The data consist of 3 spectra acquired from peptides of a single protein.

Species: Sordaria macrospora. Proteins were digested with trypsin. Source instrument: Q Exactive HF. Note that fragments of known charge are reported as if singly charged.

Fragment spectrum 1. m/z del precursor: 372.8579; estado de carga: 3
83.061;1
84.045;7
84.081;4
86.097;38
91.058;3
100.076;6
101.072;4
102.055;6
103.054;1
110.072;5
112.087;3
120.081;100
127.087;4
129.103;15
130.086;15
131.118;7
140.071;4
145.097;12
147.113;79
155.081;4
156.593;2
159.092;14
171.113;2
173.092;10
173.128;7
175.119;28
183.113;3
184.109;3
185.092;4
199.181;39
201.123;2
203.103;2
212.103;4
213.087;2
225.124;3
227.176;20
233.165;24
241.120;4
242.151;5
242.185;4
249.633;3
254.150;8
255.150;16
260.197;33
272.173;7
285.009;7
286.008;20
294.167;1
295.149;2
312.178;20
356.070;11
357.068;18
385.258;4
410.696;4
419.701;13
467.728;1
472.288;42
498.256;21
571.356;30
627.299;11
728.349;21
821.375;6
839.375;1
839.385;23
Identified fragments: 175.12 [y1] | 312.18 [y2] | 156.59 [y2^2] | 498.26 [y3] | 249.63 [y3^2] | 627.30 [y4] | 728.35 [y5] | 294.17 [y2-H2O] | 295.15 [y2-NH3] | 241.12 [y3-NH3^2] | 839.38 [y6-NH3] | 419.70 [y6-H2O^2] | 233.17 [a2] | 84.05 [E-H2O immonium] | 86.10 [L/I immonium] | 101.07 [Q immonium] | 102.06 [E immonium] | 110.07 [H immonium] | 112.09 [R-NH3 immonium] | 120.08 [F immonium] | 159.09 [W immonium]
Candidates:
* FLQTEWHR [0.99]

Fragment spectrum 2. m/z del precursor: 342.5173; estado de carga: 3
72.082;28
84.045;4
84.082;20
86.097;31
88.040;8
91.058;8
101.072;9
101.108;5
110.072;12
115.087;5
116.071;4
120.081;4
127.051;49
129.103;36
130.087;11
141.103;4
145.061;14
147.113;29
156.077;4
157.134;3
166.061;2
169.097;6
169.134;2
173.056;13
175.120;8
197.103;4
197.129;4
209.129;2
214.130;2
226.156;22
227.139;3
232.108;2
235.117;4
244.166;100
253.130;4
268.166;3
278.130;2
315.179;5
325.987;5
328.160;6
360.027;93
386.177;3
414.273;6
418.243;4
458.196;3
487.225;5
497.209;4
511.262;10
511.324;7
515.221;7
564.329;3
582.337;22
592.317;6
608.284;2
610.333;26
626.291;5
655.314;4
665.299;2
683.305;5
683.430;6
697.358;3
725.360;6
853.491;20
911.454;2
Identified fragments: 147.11 [y1] | 244.17 [y2] | 414.27 [y4] | 511.32 [y5] | 853.49 [y8] | 173.06 [b2] | 386.18 [b4] | 515.22 [b5] | 683.31 [b7] | 129.10 [y1-H2O] | 130.09 [y1-NH3] | 226.16 [y2-H2O] | 227.14 [y2-NH3] | 418.24 [y8-H2O^2] | 497.21 [b5-H2O] | 665.30 [b7-H2O] | 145.06 [a2] | 487.23 [a5] | 655.31 [a7] | 268.17 [int(PAV)] | 72.08 [V immonium] | 84.05 [E-H2O immonium] | 84.08 [K-NH3 immonium] | 88.04 [D immonium] | 101.11 [K immonium]
Candidates:
* GDGREPAVPK [0.99]

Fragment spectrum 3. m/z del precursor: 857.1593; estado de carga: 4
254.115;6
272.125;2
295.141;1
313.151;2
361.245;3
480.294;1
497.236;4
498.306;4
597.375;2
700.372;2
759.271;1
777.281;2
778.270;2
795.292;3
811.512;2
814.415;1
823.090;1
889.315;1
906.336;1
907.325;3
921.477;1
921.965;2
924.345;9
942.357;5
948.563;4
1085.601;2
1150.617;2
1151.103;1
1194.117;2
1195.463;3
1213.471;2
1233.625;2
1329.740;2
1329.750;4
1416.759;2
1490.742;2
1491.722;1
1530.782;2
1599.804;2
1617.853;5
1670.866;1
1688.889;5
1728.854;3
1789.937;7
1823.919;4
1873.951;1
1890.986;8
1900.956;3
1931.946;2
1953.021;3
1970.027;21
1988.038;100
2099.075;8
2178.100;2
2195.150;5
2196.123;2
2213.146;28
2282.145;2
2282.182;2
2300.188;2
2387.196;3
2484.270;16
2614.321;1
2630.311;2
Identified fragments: 361.25 [y3] | 498.31 [y4] | 597.38 [y5] | 811.51 [y7] | 948.56 [y8] | 1085.60 [y9] | 1329.74 [y11] | 1416.76 [y12] | 1617.85 [y14] | 1688.89 [y15] | 1789.94 [y16] | 1890.99 [y17] | 1988.04 [y18] | 2213.15 [y20] | 2300.19 [y21] | 2387.20 [y22] | 1194.12 [y22^2] | 2484.27 [y23] | 795.29 [b9] | 942.36 [b10] | 1213.47 [b13] | 480.29 [y4-H2O] | 700.37 [y12-NH3^2] | 1670.87 [y15-H2O] | 1873.95 [y17-NH3] | 1970.03 [y18-H2O] | 2099.08 [y19-NH3] | 2195.15 [y20-H2O] | 2196.12 [y20-NH3] | 2282.18 [y21-H2O] | 1233.63 [y23-H2O^2] | 2614.32 [y24-NH3] | 777.28 [b9-H2O] | 778.27 [b9-NH3] | 924.35 [b10-H2O] | 1195.46 [b13-H2O] | 254.12 [int(PSS-H2O)] | 272.13 [int(PSS)] | 295.14 [int(SPQ-H2O)] | 313.15 [int(SPQ)] | 497.24 [int(PSSPQ)]
Candidates:
* GNSM[Oxidation]SSGSAFPSSPQPTTASNSPFHHTLVHTIK [0.99]

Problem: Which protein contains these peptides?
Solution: PRO11 (pro11, A0A8S8ZGG8).

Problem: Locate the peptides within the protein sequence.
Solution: FLQTEWHR (40-47), GDGREPAVPK (322-331), GNSMSSGSAFPSSPQPTTASNSPFHHTLVHTIK (611-643).

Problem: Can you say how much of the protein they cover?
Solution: Residue count: 51 covered of 845 total (6%).